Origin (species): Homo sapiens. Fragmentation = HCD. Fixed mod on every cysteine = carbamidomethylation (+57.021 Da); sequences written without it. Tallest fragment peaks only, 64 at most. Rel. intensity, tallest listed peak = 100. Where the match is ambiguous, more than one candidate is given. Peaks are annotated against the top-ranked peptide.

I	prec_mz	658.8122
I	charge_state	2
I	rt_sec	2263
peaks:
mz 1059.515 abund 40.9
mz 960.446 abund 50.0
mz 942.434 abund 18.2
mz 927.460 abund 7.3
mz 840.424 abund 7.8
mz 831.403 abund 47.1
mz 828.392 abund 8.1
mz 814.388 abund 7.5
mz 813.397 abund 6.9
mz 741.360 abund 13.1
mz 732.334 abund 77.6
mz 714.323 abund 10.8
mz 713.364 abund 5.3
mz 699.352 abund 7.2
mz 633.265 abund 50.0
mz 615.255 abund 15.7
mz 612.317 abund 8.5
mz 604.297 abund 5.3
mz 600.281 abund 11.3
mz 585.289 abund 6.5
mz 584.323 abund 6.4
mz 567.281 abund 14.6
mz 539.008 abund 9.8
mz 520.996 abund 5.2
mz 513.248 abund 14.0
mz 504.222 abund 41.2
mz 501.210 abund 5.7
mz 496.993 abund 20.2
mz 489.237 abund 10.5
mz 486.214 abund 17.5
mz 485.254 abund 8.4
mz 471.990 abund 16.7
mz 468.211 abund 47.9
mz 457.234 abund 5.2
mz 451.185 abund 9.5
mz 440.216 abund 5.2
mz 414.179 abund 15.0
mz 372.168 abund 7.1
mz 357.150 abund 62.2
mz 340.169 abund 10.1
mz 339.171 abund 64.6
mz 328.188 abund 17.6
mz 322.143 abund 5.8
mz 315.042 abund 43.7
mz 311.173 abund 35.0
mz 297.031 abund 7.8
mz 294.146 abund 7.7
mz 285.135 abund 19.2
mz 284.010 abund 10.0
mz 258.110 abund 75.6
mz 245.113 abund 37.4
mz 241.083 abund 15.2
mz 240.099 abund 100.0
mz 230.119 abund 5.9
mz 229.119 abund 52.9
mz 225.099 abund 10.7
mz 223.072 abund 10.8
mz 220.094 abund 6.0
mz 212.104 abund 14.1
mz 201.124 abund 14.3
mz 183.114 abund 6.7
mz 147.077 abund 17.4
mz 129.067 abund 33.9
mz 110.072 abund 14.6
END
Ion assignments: y2 220.094 | y3 357.150 | y4 504.222 | y5 633.265 | y6 732.334 | y7 831.403 | y8 960.446 | y9 1059.515 | b2 258.110 | b5 585.289 | b7 813.397 | y4-H2O 486.214 | y5-H2O 615.255 | y6-H2O 714.323 | y8-H2O 942.434 | b2-H2O 240.099 | b2-NH3 241.083 | b3-H2O 339.171 | b4-H2O 468.211 | b5-H2O 567.281 | internal VE-CO 201.124 | internal HS 225.099 | internal VE 229.119 | internal FH 285.135 | internal VEV 328.188 | internal FHS 372.168 | internal EFH 414.179 | internal EVVE 457.234 | internal EFHS 501.210 | internal VEFH 513.248 | imm. H 110.072
Proposed peptide: EQVEVVEFHSN [99%]
Intensity explained: 69% | Backbone bonds with an ion: 8 of 10 | Organism: Homo sapiens | Measured neutral mass: 1315.610 Da | Residues whose order the peaks leave open: E1-Q2, S10-N11